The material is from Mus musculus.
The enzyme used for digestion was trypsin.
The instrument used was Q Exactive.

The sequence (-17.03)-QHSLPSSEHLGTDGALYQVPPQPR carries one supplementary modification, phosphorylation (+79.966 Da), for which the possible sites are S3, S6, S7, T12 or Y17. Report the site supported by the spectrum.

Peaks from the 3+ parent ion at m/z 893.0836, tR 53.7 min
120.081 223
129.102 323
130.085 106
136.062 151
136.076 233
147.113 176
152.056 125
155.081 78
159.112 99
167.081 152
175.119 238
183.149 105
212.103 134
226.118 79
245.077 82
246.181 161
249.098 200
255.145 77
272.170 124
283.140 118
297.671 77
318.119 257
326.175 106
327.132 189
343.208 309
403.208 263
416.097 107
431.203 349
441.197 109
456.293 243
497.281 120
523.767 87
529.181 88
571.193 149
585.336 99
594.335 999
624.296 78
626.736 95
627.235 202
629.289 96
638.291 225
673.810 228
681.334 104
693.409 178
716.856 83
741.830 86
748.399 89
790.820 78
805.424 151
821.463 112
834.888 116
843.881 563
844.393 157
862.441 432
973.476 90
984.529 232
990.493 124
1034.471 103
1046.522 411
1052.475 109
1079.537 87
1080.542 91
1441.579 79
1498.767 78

site: S3 | peptide: (-17.03)-QHS(+79.97)LPSSEHLGTDGALYQVPPQPR. The signal assigned to b3 at 416.097 and b4 at 529.181 is compatible with S3 and not with S6. What is seen for b3 at 416.097 and b4 at 529.181 fits S3 and does not fit S7. The assignment to S3 agrees with b3 at 416.097, b4 at 529.181 and y14 at 1498.767, while the assignment to T12 does not.

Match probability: 0.99
Peak identities: 175.119 y1 | 272.170 y2 | 497.281 y4 | 594.335 y5 | 297.671 y5++ | 693.409 y6 | 821.463 y7 | 984.529 y8 | 1498.767 y14 | 249.098 b2 | 416.097 b3 | 529.181 b4 | 790.820 b15++ | 255.145 y2-NH3 | 318.119 b3-H3PO4 | 431.203 b4-H3PO4 | 741.830 b15-H3PO4++ | 136.076 Y immonium